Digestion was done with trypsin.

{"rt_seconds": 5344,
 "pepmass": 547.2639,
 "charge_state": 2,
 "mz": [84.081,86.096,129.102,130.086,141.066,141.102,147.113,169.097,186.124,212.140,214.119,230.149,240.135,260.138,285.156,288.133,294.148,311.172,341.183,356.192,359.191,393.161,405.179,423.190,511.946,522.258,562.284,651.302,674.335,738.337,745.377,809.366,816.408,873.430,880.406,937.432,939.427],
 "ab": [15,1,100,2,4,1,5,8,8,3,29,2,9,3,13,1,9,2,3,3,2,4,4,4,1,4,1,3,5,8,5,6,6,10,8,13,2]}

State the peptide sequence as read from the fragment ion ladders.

The precursor is at m/z 547.2639, its charge is 2+, and its neutral mass is 1092.513 Da.

y ions, from the C-terminus, starting at water plus a proton (19.018):
y1 147.113: +128.095 = K
y2 294.148: +147.035 = M(+15.99)
y3 423.190: +129.042 = E
y4 522.258: +99.068 = V
y5 651.302: +129.044 = E
y6 738.337: +87.035 = S
y7 809.366: +71.029 = A
y8 880.406: +71.040 = A
y9 937.432: +57.026 = G
Delta (MH+ - last y): 156.09 = V with the terminal +57.02

For the b series, read from the N-terminus and start from a proton (1.007):
b2 214.119: +213.112 = maybe G + R, or N + V; order not shown
b3 285.156: +71.037 = A
b4 356.192: +71.036 = A

The peptide that matches is [Carbamidomethyl]-VGAASEVEM[Oxidation]K, with a calculated mass of 1092.512 Da.

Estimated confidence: fairly confident
Marked peaks: 147.113 y1, 294.148 y2, 423.190 y3, 522.258 y4, 651.302 y5, 738.337 y6, 809.366 y7, 880.406 y8, 937.432 y9, 214.119 b2, 285.156 b3, 356.192 b4, 130.086 y1-NH3, 230.149 y2-CH4SO, 359.191 y3-CH4SO, 405.179 y3-H2O, 674.335 y6-CH4SO, 745.377 y7-CH4SO, 816.408 y8-CH4SO, 873.430 y9-CH4SO, 129.102 a1, 186.124 a2, 84.081 imm(K-NH3)